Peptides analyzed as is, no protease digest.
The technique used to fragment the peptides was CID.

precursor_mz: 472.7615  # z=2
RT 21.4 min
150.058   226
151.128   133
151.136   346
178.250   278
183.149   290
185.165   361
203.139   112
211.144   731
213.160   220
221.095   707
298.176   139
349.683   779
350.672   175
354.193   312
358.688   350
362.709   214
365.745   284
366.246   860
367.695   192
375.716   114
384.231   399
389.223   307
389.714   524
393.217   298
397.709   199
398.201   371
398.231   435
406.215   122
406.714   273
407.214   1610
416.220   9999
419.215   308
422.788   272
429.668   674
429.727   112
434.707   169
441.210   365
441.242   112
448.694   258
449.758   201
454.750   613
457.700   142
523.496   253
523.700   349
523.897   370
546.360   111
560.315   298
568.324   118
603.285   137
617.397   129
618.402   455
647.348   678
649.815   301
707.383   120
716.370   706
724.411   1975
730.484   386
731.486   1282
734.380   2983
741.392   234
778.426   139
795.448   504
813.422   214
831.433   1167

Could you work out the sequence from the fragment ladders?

With a charge of 2+, the precursor at m/z 472.7615 amounts to 943.508 Da as a neutral molecule.

y series, read from the C-terminus, beginning at water plus a proton (19.018):
y2 203.139: +184.121 = a gap, perhaps A + L/I
y ion 560.315: +357.176 = an unread stretch
y ion 647.348: +87.033 = S
y ion 734.380: +87.032 = S
y ion 831.433: +97.053 = P
Last y ion to MH+: 113.08 = L/I

From the N-terminus, the b series, with one proton (1.007) as its origin:
b2 211.144: +210.137 = a gap, perhaps L/I + P
b3 298.176: +87.032 = S
b ion 813.422: +515.246 = an unread stretch
Taking water and the last b ion from MH+ leaves 113.08 = L/I

The complement of y 203.139 lies 71.04 from b 813.422: A

Sequence with mass gaps: LPSS[357.176]AL. I and L are not distinguished.

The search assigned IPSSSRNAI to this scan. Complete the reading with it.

SRN weighs 357.176, for the gap of 357.176.
Calculated mass 943.509 Da; observed 943.508 Da.

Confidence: very strong, 99%
Peak labels: 203.139 (y2+ +AI), 560.315 (y5+ +SRN), 647.348 (y6+ +S), 734.380 (y7+ +S), 367.695 (y7++), 831.433 (y8+ +P), 416.220 (y8++), 211.144 (b2+ +IP), 298.176 (b3+ +S), 813.422 (b8+), 407.214 (b8++), 716.370 (y7-H2O+), 358.688 (y7-H2O++), 183.149 (a2+)